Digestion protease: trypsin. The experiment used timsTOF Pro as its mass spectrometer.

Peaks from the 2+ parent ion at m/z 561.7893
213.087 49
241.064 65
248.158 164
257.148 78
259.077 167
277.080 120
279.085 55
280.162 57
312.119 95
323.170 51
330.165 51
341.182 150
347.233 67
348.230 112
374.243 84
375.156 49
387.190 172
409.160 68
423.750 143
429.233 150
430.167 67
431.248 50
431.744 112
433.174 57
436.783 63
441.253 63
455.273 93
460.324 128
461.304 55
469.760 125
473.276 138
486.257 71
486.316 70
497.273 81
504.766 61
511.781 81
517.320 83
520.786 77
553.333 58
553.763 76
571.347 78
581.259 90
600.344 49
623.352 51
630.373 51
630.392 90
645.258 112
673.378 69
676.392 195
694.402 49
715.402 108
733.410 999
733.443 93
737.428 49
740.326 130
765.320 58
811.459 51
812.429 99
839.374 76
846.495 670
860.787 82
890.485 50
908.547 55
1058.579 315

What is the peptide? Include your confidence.
1. EM[Oxidation]LGN[Deamidated]TLVTK | strong, 90%

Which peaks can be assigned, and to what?
  213.087 b2-64
  248.158 y2
  259.077 b2-18
  277.080 b2
  330.165 int(N[Deamidated]TL)
  347.233 y3
  387.190 int(LGN[Deamidated]T)
  423.750 y8(2+)
  429.233 int(N[Deamidated]TLV)
  433.174 int(M[Oxidation]LGN[Deamidated])
  497.273 y9(2+)
  645.258 b6-18
  676.392 y6
  715.402 y7-18
  733.410 y7
  846.495 y8

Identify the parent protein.
Succinate--CoA ligase [ADP-forming] subunit beta (sucC, Q57AX2), residues 85 to 94.

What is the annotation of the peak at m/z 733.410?
The ion observed at m/z 733.410 is y7. It represents the last 7 residues (GNTLVTK), charge 1+.